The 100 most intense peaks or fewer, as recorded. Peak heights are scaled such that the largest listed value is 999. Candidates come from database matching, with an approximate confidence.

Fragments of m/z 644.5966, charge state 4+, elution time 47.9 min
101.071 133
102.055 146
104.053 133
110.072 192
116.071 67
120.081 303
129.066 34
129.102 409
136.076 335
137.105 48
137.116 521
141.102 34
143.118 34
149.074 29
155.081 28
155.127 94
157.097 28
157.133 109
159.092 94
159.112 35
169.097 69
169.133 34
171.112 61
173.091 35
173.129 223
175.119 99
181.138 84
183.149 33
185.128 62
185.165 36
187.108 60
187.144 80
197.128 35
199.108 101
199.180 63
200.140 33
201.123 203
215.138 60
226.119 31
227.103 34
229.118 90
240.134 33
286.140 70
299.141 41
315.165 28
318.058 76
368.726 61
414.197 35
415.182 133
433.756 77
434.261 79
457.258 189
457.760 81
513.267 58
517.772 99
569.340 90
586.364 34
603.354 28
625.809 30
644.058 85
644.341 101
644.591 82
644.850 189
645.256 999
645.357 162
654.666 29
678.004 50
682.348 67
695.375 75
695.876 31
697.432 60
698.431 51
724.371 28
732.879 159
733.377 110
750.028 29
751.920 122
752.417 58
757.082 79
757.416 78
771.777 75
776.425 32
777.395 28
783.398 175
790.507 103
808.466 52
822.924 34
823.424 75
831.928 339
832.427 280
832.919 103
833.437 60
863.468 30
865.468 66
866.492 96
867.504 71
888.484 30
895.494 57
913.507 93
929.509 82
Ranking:
- RLGIEKTDPTTLTDEEINRFAR | 99%
PTMs: none
Molecular formula: C110H183N33O38
Calculated mass: 2574.3402 Da
Bonds covered: 10 of 21
Source protein: C-1-tetrahydrofolate synthase, cytoplasmic (MTHFD1, P11586)
Protein positions: 499-520
Species: Homo sapiens
Observed mass: 2574.357 Da
Order not fixed by the main ion series: R1-E5, T7-D8, T13-D14, E15-F20
Peak annotations:
ion	m/z
y1	175.12
y8++	517.77
y10++	625.81
y11++	682.35
y12++	732.88
y13++	783.40
y14++	831.93
b5	569.34
b6	697.43
b8	913.51
b8++	457.26
b20+++	777.40
y12-NH3++	724.37
y14-H2O++	822.92
y14-NH3++	823.42
b8-H2O	895.49
parent++++	644.59
internal TDPT	415.18
immonium E	102.06
immonium F	120.08
b8++ iso1	457.76
b6 iso1	698.43
y12++ iso1	733.38
y14++ iso1	832.43

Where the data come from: Species of origin: Homo sapiens. SILAC-labelled cell lysates mixed, limited proteolysis with proteinase K followed by trypsin (double digestion) or trypsin only (single digestion); bottom-up LC-MS/MS on a Q Exactive, three technical injections per biological replicate. Sample details: strain: MCF-7; material: cell lysate; method: SILAC, Q Exactive; silac pair: MCF-7 vs MCF-7 control. The proteins had been digested by trypsin. For these spectra the fragmentation method was HCD.